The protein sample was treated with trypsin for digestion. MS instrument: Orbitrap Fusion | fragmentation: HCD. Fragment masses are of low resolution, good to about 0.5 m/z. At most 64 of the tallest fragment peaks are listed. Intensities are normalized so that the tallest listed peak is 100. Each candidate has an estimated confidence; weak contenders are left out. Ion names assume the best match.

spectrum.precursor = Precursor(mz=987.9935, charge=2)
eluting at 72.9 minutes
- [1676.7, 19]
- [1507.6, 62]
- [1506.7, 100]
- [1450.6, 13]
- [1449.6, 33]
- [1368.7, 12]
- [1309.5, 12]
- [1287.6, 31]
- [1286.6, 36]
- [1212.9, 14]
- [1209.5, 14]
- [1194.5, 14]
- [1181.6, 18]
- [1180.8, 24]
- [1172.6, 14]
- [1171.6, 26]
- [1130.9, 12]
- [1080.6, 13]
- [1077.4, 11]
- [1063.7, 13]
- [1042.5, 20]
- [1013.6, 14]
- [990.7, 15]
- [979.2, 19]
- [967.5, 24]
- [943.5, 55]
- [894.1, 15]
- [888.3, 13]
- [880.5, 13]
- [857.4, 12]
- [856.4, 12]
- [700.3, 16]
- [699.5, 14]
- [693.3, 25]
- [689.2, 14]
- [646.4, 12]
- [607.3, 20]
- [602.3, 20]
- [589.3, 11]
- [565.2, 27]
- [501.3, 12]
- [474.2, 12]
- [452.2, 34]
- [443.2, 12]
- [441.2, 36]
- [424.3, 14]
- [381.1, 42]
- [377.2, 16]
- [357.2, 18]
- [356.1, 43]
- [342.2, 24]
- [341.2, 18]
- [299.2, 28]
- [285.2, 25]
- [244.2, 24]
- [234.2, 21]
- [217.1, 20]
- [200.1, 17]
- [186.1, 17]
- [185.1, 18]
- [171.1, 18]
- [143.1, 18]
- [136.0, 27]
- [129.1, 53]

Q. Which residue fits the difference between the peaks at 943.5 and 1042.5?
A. The two peaks differ by 99.0; this matches valine (V), residue mass 99.1.

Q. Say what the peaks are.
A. 1506.7 [y13], 1507.6 [y13 isotope], 943.5 [y8], 129.1 [y1-H2O], 356.1 [b4], 381.1 [y3], 441.2 [a5], 1286.6 [y11], 452.2 [y4], 1449.6 [y12], 1287.6 [y11 isotope], 299.2 [b3], 136.0 [Imm-Y], 565.2 [y5], 1171.6 [y10], 693.3 [y6], 234.2 [y2], 217.1 [y2-NH3], 1042.5 [y9], 1676.7 [y15], 979.2 [parent-H2O++], 171.1 [b2], 143.1 [a2], 689.2 [b7], 1172.6 [y10 isotope], 1450.6 [y12 isotope], 856.4 [y7]

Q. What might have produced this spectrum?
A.
- VAQGIGYDEVSYQLAFSK (very high, 99%)

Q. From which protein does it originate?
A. Exocyst complex component 1 (exoc1.S, A0A8J1M150), residues 805 to 822 (not unique: other genes encoding it, 1).

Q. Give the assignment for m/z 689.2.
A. m/z 689.2 = b7; the first 7 residues (VAQGIGY), charge 1+.

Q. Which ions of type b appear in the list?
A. b2, b3, b4 and b7.

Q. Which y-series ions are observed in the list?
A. y2, y3, y4, y5, y6, y7, y8, y9, y10, y11, y12, y13 and y15.